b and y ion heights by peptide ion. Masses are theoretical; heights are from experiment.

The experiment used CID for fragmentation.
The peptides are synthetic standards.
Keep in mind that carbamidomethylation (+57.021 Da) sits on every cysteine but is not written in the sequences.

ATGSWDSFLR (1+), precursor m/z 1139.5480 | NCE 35
435.2714	3	y3+
522.3035	100	y4+
618.2518	2	b6+
637.3304	4	y5+
823.4097	3	y6+
852.3522	2	b8+
910.4418	3	y7+
965.4363	3	b9+
967.4632	15	y8+
1068.5109	1	y9+

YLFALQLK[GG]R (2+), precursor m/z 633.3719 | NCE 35
277.1547	22	b2+
329.7034	1	y4++
386.2454	9	y5++
417.2568	45	y2+
421.7640	2	y6++
424.2231	16	b3+
495.2602	100	b4+
530.3409	45	y3+
546.3160	5	b8++
551.8402	12	y8++
608.3442	29	b5+
658.3995	68	y4+
736.4028	14	b6+
771.4835	46	y5+
842.5207	39	y6+
849.4869	15	b7+
989.5891	37	y7+
1091.6248	13	b8+

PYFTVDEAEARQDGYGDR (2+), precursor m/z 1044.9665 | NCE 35
408.1918	5	b3+
509.2395	3	b4+
510.2307	2	y4+
519.2416	2	y9++
567.2521	80	y5+
608.3079	3	b5+
619.2814	3	y11++
640.3013	1	b11++
682.2791	5	y6+
683.8027	29	y12++
704.3306	1	b12++
723.3348	14	b6+
741.3162	3	y13++
761.8441	1	b13++
790.3548	3	b14++
790.8504	4	y14++
810.3376	8	y7+
841.3743	5	y15++
852.3774	2	b7+
871.8865	2	b15++
914.9084	5	y16++
957.9106	2	b17++
996.4401	4	y17++
1037.4760	4	y9+
1237.5557	4	y11+
1279.5953	6	b11+
1366.5981	11	y12+
1407.6539	3	b12+
1522.6809	100	b13+
1579.7023	2	b14+
1914.8141	25	b17+